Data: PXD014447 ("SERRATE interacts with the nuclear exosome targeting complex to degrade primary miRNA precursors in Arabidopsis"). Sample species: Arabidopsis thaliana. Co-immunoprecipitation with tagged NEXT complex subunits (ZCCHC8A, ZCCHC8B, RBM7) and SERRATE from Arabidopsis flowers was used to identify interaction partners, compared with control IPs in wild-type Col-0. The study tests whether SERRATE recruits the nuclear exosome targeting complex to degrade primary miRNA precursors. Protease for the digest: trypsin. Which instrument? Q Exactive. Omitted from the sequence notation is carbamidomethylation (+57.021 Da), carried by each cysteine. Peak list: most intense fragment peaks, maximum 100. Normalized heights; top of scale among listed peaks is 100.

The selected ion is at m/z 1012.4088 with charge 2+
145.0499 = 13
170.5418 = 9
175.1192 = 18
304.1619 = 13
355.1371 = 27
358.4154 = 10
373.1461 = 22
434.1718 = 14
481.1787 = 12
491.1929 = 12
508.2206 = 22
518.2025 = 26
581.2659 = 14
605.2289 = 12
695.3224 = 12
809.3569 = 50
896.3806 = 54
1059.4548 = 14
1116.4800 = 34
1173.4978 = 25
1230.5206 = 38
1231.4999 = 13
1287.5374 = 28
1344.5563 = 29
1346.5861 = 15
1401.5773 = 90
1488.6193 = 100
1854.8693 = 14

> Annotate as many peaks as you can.
y_1 +R (175.1192); y_2 +E (304.1619); y_5 +GGY (581.2659); y_7 +GG (695.3224); y_9 +GG (809.3569); y_10 +S (896.3806); y_11 +Y (1059.4548); y_12 +G (1116.4800); y_13 +G (1173.4978); y_14 +G (1230.5206); y_15 +G (1287.5374); y_16 +G (1344.5563); y_17 +G (1401.5773); y_18 +S (1488.6193); b_6 (373.1461); b_6-H2O (355.1371); b_7-H2O (518.2025); b_8-H2O (605.2289)

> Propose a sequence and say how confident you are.
SGGGGGYSGGGGGGYSGGGGGGYER
Probability: 0.99

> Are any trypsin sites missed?
The peptide contains none.

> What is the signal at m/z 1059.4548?
The annotation at m/z 1059.4548 is y_11, which stands for the last 11 residues (YSGGGGGGYER), charge 1+.